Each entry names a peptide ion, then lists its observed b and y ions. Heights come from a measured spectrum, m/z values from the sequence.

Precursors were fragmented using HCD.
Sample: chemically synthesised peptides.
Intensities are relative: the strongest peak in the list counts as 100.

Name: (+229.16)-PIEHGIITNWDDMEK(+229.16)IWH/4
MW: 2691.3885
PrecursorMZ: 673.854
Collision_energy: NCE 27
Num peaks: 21
156.077 55 y(1)
342.156 36 y(2)
353.708 36 b(4)++
382.219 100 b(5)++
438.761 82 b(6)++
495.303 36 b(7)++
545.827 9 b(8)++
569.350 27 b(3)
594.308 18 y(7)++
602.848 18 b(9)++
708.689 9 y(15)+++
744.861 18 y(9)++
746.726 36 b(15)+++
753.401 9 b(11)++
784.421 36 b(16)+++
801.882 18 y(10)++
810.915 18 b(12)++
846.447 9 b(17)+++
852.406 45 y(11)++
908.948 36 y(12)++
994.001 18 y(14)++

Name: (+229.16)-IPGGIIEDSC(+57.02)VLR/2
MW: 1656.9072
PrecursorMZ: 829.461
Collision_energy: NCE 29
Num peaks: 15
175.119 6 y(1)
343.254 88 b(1)
634.334 21 y(5)
658.337 16 y(12)++
667.434 3 b(5)
749.361 3 y(6)
780.518 1 b(6)
878.404 3 y(7)
909.561 1 b(7)
991.488 4 y(8)
1024.588 12 b(8)
1161.593 1 y(10)
1218.615 2 y(11)
1315.667 100 y(12)
1483.803 3 b(12)

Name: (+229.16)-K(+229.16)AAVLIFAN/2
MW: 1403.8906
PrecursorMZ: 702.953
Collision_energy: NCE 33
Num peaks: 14
133.061 8 y(1)
204.098 7 y(2)
351.166 5 y(3)
414.789 26 b(4)++
471.331 90 b(5)++
527.873 100 b(6)++
601.407 54 b(7)++
636.926 23 b(8)++
658.465 1 b(2)
729.502 3 b(3)
828.571 7 b(4)
941.655 13 b(5)
1054.739 10 b(6)
1201.807 2 b(7)

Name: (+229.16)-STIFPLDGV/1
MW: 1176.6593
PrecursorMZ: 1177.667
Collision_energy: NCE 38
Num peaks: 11
290.135 1 y(3)
317.202 25 b(1)
403.219 1 y(4)
418.250 100 b(2)
500.271 9 y(5)
531.334 82 b(3)
647.340 2 y(6)
678.402 40 b(4)
775.455 2 b(5)
888.539 2 b(6)
1003.566 5 b(7)

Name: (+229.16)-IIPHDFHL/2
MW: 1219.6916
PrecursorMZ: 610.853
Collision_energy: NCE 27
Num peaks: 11
269.161 70 y(2)
343.254 20 b(1)
403.242 28 b(5)++
416.229 41 y(3)
456.338 40 b(2)
476.776 24 b(6)++
545.306 100 b(7)++
690.450 10 b(4)
765.368 15 y(6)
805.477 54 b(5)
952.545 37 b(6)

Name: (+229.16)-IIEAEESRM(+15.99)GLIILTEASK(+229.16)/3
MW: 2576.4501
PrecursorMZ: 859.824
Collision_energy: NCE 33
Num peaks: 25
343.254 100 b(1)
376.276 71 y(1)
456.338 35 b(2)
463.308 56 y(2)
534.345 51 y(3)
579.322 15 b(8)++
585.381 35 b(3)
656.418 20 b(4)
663.387 31 y(4)
737.892 4 b(11)++
764.435 56 y(5)
785.461 36 b(5)
794.434 9 b(12)++
832.484 22 y(13)++
850.976 11 b(13)++
877.519 49 y(6)
907.518 4 b(14)++
914.503 36 b(6)
990.603 44 y(7)
1001.535 16 b(7)
1061.567 4 y(17)++
1101.598 5 b(18)++
1103.687 20 y(8)
1118.109 5 y(18)++
1273.793 11 y(10)

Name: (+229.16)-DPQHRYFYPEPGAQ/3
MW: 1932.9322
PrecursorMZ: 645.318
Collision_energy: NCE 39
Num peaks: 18
147.076 86 y(1)
218.114 27 y(2)
275.135 8 y(3)
345.197 100 b(1)
354.187 5 b(4)++
372.188 45 y(4)
432.238 17 b(5)++
442.250 2 b(2)
513.770 12 b(6)++
570.308 11 b(3)
587.304 30 b(7)++
668.835 29 b(8)++
707.367 4 b(4)
717.362 9 b(9)++
781.883 20 b(10)++
830.409 5 b(11)++
858.920 5 b(12)++
1336.664 2 b(8)

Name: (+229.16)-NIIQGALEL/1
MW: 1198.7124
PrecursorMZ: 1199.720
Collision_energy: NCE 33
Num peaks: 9
344.213 58 b(1)
457.297 100 b(2)
570.381 83 b(3)
630.346 2 y(6)
698.440 54 b(4)
755.461 36 b(5)
826.498 52 b(6)
939.582 25 b(7)
1068.625 21 b(8)

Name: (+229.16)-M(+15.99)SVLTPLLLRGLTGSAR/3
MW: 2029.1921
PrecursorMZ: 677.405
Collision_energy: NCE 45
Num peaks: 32
175.119 100 y(1)
246.156 9 y(2)
333.188 4 y(3)
377.206 6 b(1)
390.210 14 y(4)
409.236 3 y(8)++
464.238 9 b(2)
465.778 5 y(9)++
491.257 16 y(5)
522.320 4 y(10)++
563.306 16 b(3)
578.862 2 y(11)++
604.341 9 y(6)
627.388 37 y(12)++
661.363 65 y(7)
676.390 11 b(4)
677.912 6 y(13)++
734.454 11 y(14)++
770.478 2 b(12)++
777.438 11 b(5)
783.988 34 y(15)++
827.504 20 y(16)++
930.548 3 y(9)
987.575 2 b(7)
1043.632 2 y(10)
1156.716 1 y(11)
1213.743 1 b(9)
1253.769 7 y(12)
1354.817 1 y(13)
1426.865 1 b(11)
1467.901 1 y(14)
1654.001 1 y(16)

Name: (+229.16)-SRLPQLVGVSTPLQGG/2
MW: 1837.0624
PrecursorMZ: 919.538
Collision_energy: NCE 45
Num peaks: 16
133.061 15 y(2)
261.119 18 y(3)
317.202 14 b(1)
374.203 6 y(4)
471.256 7 y(5)
473.303 46 b(2)
540.840 100 b(8)++
586.387 12 b(3)
590.374 34 b(9)++
633.890 24 b(10)++
683.440 9 b(4)
684.414 4 b(11)++
811.499 23 b(5)
924.583 17 b(6)
1023.651 8 b(7)
1080.673 25 b(8)

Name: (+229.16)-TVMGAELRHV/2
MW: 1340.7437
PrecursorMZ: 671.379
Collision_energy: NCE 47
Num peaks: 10
255.145 100 y(2)
331.218 74 b(1)
430.286 56 b(2)
524.330 26 y(4)
561.327 20 b(3)
618.348 54 b(4)
689.385 46 b(5)
818.428 44 b(6)
912.472 12 y(8)
931.512 9 b(7)

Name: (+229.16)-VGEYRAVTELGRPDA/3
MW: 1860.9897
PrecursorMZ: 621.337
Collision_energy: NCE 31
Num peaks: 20
205.082 1 y(2)
302.135 20 y(3)
329.239 6 b(1)
386.260 2 b(2)
417.737 12 b(5)++
453.256 2 b(6)++
502.790 3 b(7)++
515.303 57 b(3)
553.314 4 b(8)++
617.835 22 b(9)++
628.341 15 y(6)
674.354 100 y(12)++
678.366 3 b(4)
702.888 7 b(11)++
757.384 5 y(7)
767.386 7 y(14)++
780.938 3 b(12)++
858.432 11 y(8)
957.500 5 y(9)
1028.537 6 y(10)

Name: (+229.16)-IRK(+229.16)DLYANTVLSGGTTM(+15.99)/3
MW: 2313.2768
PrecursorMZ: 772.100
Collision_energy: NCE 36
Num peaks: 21
166.053 100 y(1)
267.101 80 y(2)
343.254 3 b(1)
368.149 10 y(3)
428.810 2 b(3)++
482.192 2 y(5)
486.324 37 b(4)++
499.355 2 b(2)
542.866 8 b(5)++
569.224 3 y(6)
624.397 10 b(6)++
659.916 10 b(7)++
716.937 35 b(8)++
767.461 70 b(9)++
816.995 54 b(10)++
873.538 26 b(11)++
917.054 10 b(12)++
945.564 6 b(13)++
971.640 6 b(4)
974.075 14 b(14)++
1024.599 3 b(15)++

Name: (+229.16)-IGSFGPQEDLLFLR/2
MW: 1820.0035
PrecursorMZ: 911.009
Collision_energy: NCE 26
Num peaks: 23
175.119 27 y(1)
288.203 5 y(2)
343.254 46 b(1)
400.276 11 b(2)
435.271 6 y(3)
487.308 19 b(3)
548.355 4 y(4)
634.376 28 b(4)
661.440 100 y(5)
691.398 19 b(5)
776.466 15 y(6)
905.509 3 y(7)
916.509 4 b(7)
1045.552 12 b(8)
1130.620 13 y(9)
1160.578 78 b(9)
1187.642 29 y(10)
1273.663 9 b(10)
1334.710 14 y(11)
1386.747 15 b(11)
1421.742 7 y(12)
1478.764 40 y(13)
1646.899 14 b(13)